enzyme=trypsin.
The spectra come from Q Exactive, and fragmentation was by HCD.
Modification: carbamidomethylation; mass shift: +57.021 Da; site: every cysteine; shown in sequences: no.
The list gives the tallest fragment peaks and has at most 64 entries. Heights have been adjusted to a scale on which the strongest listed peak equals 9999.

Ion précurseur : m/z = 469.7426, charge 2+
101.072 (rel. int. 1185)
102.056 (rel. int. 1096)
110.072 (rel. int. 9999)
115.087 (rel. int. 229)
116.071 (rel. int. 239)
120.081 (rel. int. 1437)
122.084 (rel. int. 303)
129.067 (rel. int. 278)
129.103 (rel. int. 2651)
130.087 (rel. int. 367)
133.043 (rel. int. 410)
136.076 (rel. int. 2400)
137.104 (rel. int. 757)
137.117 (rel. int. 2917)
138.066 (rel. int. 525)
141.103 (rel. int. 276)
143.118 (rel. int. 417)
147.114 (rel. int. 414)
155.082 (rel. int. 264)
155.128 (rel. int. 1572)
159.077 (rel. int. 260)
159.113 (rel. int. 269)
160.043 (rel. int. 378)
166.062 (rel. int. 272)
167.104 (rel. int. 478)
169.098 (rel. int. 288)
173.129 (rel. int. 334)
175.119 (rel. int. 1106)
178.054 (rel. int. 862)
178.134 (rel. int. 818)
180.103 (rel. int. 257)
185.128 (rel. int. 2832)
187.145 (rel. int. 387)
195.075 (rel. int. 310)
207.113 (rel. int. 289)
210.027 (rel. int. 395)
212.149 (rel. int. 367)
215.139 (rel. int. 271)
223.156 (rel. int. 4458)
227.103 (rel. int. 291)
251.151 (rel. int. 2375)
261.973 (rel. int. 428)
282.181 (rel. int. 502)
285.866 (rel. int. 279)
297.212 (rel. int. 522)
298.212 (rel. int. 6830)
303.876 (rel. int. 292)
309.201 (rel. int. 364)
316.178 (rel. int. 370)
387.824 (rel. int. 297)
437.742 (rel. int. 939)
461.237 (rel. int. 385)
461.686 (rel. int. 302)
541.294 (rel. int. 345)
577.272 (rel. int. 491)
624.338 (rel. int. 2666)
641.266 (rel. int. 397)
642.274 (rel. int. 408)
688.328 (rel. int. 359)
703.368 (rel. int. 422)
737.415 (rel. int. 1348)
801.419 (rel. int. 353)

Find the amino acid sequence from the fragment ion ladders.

Taking the precursor at m/z 469.7426 with its charge of 2+, we get a neutral mass of 937.471 Da.

Here is the y series, read from the C-terminus and starting from water plus a proton (19.018):
y1 185.128: +166.110 = R(+10.01)
y2 298.212: +113.084 = L/I
y4 541.294: +243.082 = a gap that may be D + Q, or E + N, or G + W (this step gives no order)
y5 688.328: +147.034 = M(+15.99)
y6 801.419: +113.091 = L/I
The whole peptide (MH+) lies 137.06 above the last y ion, matching H

That gives HLM[+15.9949]{243.082}LR[+10.0083]; these steps do not settle the rest. L = Leu or Ile.

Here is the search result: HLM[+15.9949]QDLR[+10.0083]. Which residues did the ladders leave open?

QD accounts for the 243.082 gap (calc. 243.086).
Whole peptide: calculated 937.468 Da, measured 937.471.

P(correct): 0.99
Ion assignments: 110.072 -> immonium H; 298.212 -> y2; 223.156 -> a2; 185.128 -> y1; 624.338 -> y5-CH4SO; 251.151 -> b2; 737.415 -> y6-CH4SO; 101.072 -> immonium Q; 437.742 -> parent-CH4SO++; 577.272 -> b5-CH4SO; 688.328 -> y5; 801.419 -> y6; 541.294 -> y4